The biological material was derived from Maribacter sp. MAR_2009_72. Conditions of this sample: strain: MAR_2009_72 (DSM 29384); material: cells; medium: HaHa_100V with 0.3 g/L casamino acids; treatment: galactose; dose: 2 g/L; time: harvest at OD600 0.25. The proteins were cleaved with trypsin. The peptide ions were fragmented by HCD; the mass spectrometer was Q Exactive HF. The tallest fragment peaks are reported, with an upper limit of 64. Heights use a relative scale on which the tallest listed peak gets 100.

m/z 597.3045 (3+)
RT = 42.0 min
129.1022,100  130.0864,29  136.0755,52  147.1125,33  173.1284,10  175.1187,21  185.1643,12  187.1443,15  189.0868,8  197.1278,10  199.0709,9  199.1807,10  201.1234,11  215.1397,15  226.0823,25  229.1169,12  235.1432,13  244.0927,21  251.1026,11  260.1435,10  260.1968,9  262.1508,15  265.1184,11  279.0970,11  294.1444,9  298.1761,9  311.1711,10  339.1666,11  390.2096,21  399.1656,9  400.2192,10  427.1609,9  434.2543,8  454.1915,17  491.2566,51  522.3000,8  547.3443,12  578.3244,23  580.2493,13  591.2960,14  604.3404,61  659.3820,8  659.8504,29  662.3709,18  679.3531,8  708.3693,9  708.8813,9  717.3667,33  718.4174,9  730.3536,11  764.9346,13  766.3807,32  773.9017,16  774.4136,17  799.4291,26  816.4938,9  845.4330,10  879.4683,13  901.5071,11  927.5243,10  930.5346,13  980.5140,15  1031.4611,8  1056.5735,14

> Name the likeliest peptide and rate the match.
ENLDYVEKHDLSSLK
Assignment confidence: confident, 99%

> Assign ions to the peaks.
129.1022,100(y(1)-H2O)  130.0864,29(y(1)-NH3)  136.0755,52(immonium Y)  147.1125,33(y(1))  173.1284,10(?)  175.1187,21(?)  185.1643,12(?)  187.1443,15(?)  189.0868,8(?)  197.1278,10(?)  199.0709,9(?)  199.1807,10(?)  201.1234,11(?)  215.1397,15(?)  226.0823,25(b(2)-H2O)  229.1169,12(?)  235.1432,13(?)  244.0927,21(b(2))  251.1026,11(?)  260.1435,10(?)  260.1968,9(y(2))  262.1508,15(?)  265.1184,11(?)  279.0970,11(?)  294.1444,9(?)  298.1761,9(?)  311.1711,10(?)  339.1666,11(b(3)-H2O)  390.2096,21(?)  399.1656,9(?)  400.2192,10(y(7)++)  427.1609,9(?)  434.2543,8(?)  454.1915,17(b(4)-H2O)  491.2566,51(?)  522.3000,8(?)  547.3443,12(y(5))  578.3244,23(y(10)++)  580.2493,13(?)  591.2960,14(p-H2O+++)  604.3404,61(?)  659.3820,8(?)  659.8504,29(y(11)++)  662.3709,18(y(6))  679.3531,8(?)  708.3693,9(?)  708.8813,9(?)  717.3667,33(y(12)++)  718.4174,9(?)  730.3536,11(?)  764.9346,13(?)  766.3807,32(?)  773.9017,16(y(13)++)  774.4136,17(?)  799.4291,26(y(7))  816.4938,9(?)  845.4330,10(?)  879.4683,13(?)  901.5071,11(?)  927.5243,10(y(8))  930.5346,13(?)  980.5140,15(?)  1031.4611,8(?)  1056.5735,14(y(9))

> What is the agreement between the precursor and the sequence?
Calculated m/z: 597.3037; error: +1.3 ppm.

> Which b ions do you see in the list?
b2.

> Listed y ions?
y1, y2, y5, y6, y7, y8, y9, y10, y11, y12 and y13.